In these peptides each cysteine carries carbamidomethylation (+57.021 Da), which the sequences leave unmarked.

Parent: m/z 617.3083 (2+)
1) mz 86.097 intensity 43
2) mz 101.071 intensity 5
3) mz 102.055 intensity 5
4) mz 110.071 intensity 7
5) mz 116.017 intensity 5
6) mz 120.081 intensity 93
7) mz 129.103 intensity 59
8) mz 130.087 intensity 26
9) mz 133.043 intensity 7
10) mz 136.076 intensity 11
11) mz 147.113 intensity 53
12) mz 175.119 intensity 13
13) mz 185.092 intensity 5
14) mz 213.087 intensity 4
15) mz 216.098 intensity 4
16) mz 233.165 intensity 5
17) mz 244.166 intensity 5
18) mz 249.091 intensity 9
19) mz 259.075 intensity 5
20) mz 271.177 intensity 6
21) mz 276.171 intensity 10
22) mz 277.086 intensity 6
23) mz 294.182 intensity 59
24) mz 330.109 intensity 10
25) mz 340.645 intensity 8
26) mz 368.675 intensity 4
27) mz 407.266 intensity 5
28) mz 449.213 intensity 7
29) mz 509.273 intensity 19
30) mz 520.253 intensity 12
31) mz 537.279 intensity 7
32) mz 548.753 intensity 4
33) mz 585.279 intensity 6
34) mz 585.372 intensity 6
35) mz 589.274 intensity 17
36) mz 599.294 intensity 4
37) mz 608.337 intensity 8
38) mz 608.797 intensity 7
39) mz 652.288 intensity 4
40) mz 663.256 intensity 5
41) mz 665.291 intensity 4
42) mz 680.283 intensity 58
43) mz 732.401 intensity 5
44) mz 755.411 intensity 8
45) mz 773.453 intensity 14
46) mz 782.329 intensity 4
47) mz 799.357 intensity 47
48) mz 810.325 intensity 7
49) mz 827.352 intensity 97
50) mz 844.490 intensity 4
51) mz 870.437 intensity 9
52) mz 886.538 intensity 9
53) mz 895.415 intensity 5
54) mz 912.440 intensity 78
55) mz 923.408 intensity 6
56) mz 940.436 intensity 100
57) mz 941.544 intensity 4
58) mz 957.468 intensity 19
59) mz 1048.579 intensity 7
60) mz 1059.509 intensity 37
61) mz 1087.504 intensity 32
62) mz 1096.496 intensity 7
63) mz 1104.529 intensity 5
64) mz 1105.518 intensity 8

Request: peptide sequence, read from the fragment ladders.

In neutral form, the 2+ precursor at m/z 617.3083 has a mass of 1232.602 Da.

y series, reading in from the C-terminus, initial value water plus a proton (19.018):
y1 147.113: +128.095 = K
y2 294.182: +147.069 = F
y3 407.266: +113.084 = L/I
The whole peptide (MH+) lies 826.34 above the last y ion, matching a gap that this step does not resolve

With a proton (1.007) as the starting point, the b ladder from the N-terminus reads:
b(n) 449.213: +448.206 = a gap that this step does not resolve
b(n) 520.253: +71.040 = A
b(n) 680.283: +160.030 = C(+57.02)
b(n) 827.352: +147.069 = F
b(n) 940.436: +113.084 = L/I
b(n) 1087.504: +147.068 = F
Interval from the last b ion to the full peptide (MH+ less H2O): 128.09 = K

Putting the steps together: [gap 448.206]ACFLFK. This is not a full sequence. Leu and Ile weigh the same, so both are written L.

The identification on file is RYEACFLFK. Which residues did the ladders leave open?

448.206 Da is RYE, whose residues add up to 448.207.
Total: 1232.601 Da calculated, 1232.602 Da from the precursor.

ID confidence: 0.99
Annotation: 86.097 is immonium L/I; 102.055 is immonium E; 120.081 is immonium F; 129.103 is y1-H2O; 130.087 is y1-NH3; 133.043 is immonium C(cam); 136.076 is immonium Y; 147.113 is y1; 276.171 is y2-H2O; 294.182 is y2; 340.645 is b5++; 407.266 is y3; 449.213 is b3; 520.253 is b4; 608.797 is precursor-NH3++; 652.288 is a5; 663.256 is b5-NH3; 680.283 is b5; 799.357 is a6; 810.325 is b6-NH3; 827.352 is b6; 912.440 is a7; 923.408 is b7-NH3; 940.436 is b7; 1059.509 is y8-H2O; 1087.504 is b8